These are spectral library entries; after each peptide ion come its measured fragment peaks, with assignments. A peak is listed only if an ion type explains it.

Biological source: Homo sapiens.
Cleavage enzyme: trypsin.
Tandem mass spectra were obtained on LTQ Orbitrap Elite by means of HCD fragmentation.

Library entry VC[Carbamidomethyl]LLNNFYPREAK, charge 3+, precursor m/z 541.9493
120.081:428 = Imm-F / 129.102:150 = y1-H2O / 130.086:101 = y1-NH3 / 133.043:206 = Imm-C(cam) / 136.075:260 = Imm-Y /
147.113:148 = y1 / 199.181:333 = internal LL-CO / 200.138:48 = y2-H2O / 218.149:165 = y2 / 227.175:113 = internal LL /
228.134:131 = internal LN / 229.093:183 = internal NN / 232.111:149 = a2 / 246.127:697 = internal C[Carbamidomethyl]L-CO / 260.106:529 = b2 /
274.122:380 = internal C[Carbamidomethyl]L / 342.177:76 = internal LNN / 373.190:116 = b3 / 376.161:103 = internal NNF / 387.206:117 = internal C[Carbamidomethyl]LL /
489.245:62 = internal LNNF / 501.251:52 = internal C[Carbamidomethyl]LLN / 561.271:71 = y9-NH3++ / 561.768:88 = y9-NH3++ isotope / 569.787:283 = y9++ /
582.336:110 = y5-H2O / 583.324:95 = y5-NH3 / 600.346:999 = y5 / 617.813:92 = y10-NH3++ / 626.330:217 = y10++ /
682.869:123 = y11++ / 746.382:55 = y6-NH3 / 762.888:144 = y12++ / 763.407:660 = y6 / 910.477:420 = y7 /
1007.496:67 = y8-NH3 / 1024.520:318 = y8 / 1121.548:167 = b9 / 1138.564:539 = y9 / 1234.621:75 = y10-NH3 /
1251.638:243 = y10
Est. probability: 99%

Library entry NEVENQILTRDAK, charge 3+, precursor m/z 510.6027
129.102:303 = y1-H2O / 130.086:142 = y1-NH3 / 147.112:217 = y1 / 200.139:68 = y2-H2O / 201.123:219 = y2-NH3 /
211.108:134 = internal EV-H2O / 216.098:617 = a2 / 218.150:751 = y2 / 226.082:349 = b2-H2O / 229.118:160 = internal EV /
243.109:183 = internal NQ / 244.092:516 = b2 / 343.162:189 = b3 / 352.208:74 = y6++ / 354.142:129 = internal ENQ-H2O /
372.152:117 = internal ENQ / 463.772:53 = y8-H2O++ / 464.270:153 = y8-NH3++ / 472.777:93 = y8++ / 489.276:97 = y4 /
521.286:135 = y9-NH3++ / 529.801:273 = y9++ / 572.318:67 = y5-H2O / 585.313:298 = y10-H2O++ / 590.325:439 = y5 /
594.322:498 = y10++ / 643.857:267 = y11++ / 686.381:59 = y6-NH3 / 703.409:999 = y6 / 816.492:517 = y7 /
927.530:58 = y8-NH3 / 944.543:162 = y8 / 1058.590:147 = y9 / 1187.639:61 = y10
Est. probability: 99%

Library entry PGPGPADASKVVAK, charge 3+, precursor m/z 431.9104
127.087:120 = a2 / 129.102:900 = y1-H2O / 130.086:759 = y1-NH3 / 147.113:999 = y1 / 155.081:132 = b2 /
218.149:34 = y2 / 309.156:54 = b4 / 380.552:85 = y12+++ / 493.287:37 = y10++ / 521.800:72 = y11++ /
570.321:66 = y12++ / 598.834:57 = y13++ / 631.412:46 = y6 / 888.516:49 = y9 / 1042.587:35 = y11
Est. probability: 99%

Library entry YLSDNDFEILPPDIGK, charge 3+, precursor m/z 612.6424
120.081:307 = Imm-F / 129.102:36 = y1-H2O / 136.075:203 = Imm-Y / 147.113:42 = y1 / 173.128:186 = internal LS-CO /
183.149:33 = internal LP-CO / 201.123:61 = internal LS / 204.134:72 = y2 / 211.143:37 = internal LP / 213.087:52 = internal PD /
249.160:114 = a2 / 277.118:26 = internal FE / 277.153:23 = b2 / 310.139:95 = internal PPD / 313.678:185 = y6++ /
317.218:56 = y3 / 377.148:28 = internal NDF / 390.203:28 = internal FEI / 423.221:67 = internal LPPD / 432.134:99 = internal SDND /
432.246:28 = y4 / 529.296:212 = y5 / 608.341:102 = y6-H2O / 626.350:999 = y6 / 708.275:96 = b6 /
739.435:131 = y7 / 967.359:31 = b8-NH3 / 984.403:32 = b8
Est. probability: 99%